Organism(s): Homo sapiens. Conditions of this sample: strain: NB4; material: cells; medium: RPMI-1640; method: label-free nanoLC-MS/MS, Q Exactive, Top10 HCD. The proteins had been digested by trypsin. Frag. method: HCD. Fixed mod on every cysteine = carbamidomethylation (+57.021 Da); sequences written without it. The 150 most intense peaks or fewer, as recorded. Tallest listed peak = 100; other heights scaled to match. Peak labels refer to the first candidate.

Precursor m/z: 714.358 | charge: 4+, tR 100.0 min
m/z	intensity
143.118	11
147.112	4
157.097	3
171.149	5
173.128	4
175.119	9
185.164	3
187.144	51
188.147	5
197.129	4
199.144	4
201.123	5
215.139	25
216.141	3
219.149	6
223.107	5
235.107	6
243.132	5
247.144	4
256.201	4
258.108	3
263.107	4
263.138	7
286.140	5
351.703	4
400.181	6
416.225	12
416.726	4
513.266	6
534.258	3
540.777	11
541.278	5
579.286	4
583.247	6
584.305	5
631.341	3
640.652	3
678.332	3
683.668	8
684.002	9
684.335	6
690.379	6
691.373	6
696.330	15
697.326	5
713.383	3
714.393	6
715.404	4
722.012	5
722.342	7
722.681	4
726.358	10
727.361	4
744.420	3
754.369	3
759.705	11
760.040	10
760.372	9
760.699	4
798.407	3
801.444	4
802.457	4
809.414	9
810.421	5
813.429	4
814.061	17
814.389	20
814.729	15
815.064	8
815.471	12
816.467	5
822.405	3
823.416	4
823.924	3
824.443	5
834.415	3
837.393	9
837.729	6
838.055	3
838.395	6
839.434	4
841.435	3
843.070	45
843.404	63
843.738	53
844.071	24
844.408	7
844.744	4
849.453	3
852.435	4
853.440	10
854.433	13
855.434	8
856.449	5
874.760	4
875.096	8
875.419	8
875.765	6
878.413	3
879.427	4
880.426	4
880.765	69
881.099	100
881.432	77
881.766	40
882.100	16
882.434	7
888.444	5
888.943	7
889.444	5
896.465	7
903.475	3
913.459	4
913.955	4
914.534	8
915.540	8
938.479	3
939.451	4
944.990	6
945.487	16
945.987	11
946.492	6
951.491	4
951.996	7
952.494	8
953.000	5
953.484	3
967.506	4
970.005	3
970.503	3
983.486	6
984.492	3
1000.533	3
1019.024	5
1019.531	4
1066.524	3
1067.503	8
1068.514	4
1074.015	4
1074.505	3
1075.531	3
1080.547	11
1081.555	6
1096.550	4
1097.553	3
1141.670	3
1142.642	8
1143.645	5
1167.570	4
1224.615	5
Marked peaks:
175.119 y1
187.144 a2
188.147 a2 13C
197.129 b2-H2O
215.139 b2
216.141 b2 13C
351.703 y6++
416.225 y7++
416.726 y7++ 13C
640.652 y15+++
683.668 y16+++
684.002 y16+++ 13C
684.335 y16+++ 13C2
722.012 y17+++
722.342 y17+++ 13C
722.681 y17+++ 13C2
759.705 y18+++
760.040 y18+++ 13C
760.372 y18+++ 13C2
813.429 y7-H2O
814.061 y19+++
814.389 y19+++ 13C
814.729 y19+++ 13C2
815.064 y19+++ 13C3
843.070 y20+++
843.404 y20+++ 13C
843.738 y20+++ 13C2
844.071 y20+++ 13C3
880.765 y21+++
881.099 y21+++ 13C
881.432 y21+++ 13C2
881.766 y21+++ 13C3
Putative peptide: TIISYIDEQFERYLHDESGLNRR (99%)
Modified residues: none | Theoretical neutral mass: 2853.4046 Da | Matched intensity: 53% | Bond coverage: 10 of 22 | Protein match: Septin-2 (SEPTIN2, Q15019) | Location: 117-139 | Observed mass: 2853.403 Da | Residues the ladder does not order: T1-I2, Q9-D16, S18-R22